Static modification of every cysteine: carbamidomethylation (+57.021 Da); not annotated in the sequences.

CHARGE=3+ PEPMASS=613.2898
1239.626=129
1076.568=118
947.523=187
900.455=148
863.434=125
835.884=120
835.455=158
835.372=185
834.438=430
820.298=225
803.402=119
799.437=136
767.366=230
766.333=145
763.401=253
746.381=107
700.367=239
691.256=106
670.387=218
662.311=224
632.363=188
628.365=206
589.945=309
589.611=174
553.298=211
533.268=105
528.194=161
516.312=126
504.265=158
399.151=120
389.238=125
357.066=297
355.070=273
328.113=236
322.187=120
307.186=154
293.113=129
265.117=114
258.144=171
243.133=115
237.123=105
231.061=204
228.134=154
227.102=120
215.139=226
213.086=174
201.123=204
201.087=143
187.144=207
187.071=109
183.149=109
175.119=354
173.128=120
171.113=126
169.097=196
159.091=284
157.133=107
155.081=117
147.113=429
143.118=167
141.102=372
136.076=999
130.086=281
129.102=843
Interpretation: APN[Deamidated]DAEYEIAMKDLEK
Assignment confidence: 0.95
Modifications: deamidation on N3; Chemical formula: C79H124N18O30S; Monoisotopic mass: 1836.8451 Da; Matched intensity: 46%
Annotation: y1 = 147.11; y3 = 389.24; y4 = 504.27; y5 = 632.36; y6 = 763.40; y7 = 834.44; y8 = 947.52; y9 = 1076.57; y10 = 1239.63; y15(3+) = 589.61; b2 = 169.10; b4 = 399.15; y1-H2O = 129.10; y1-NH3 = 130.09; y2-H2O = 258.14; y6-NH3 = 746.38; a2 = 141.10; int. PN[Deamidated]D = 328.11; int. PN[Deamidated]DAE = 528.19; int. PN[Deamidated]DAEY = 691.26; immonium Y = 136.08; y15(3+) iso1 = 589.95

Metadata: Taxon: Roseburia intestinalis L1-82. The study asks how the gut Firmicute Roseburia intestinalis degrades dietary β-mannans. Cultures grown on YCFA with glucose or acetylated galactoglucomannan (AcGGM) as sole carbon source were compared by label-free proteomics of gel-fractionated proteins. Experimental condition: strain: L1-82; genome: PRJNA30005; medium: YCFA with 0.5% glucose; time: mid-exponential phase. Cleavage enzyme: trypsin. Instrument: Q Exactive, HCD.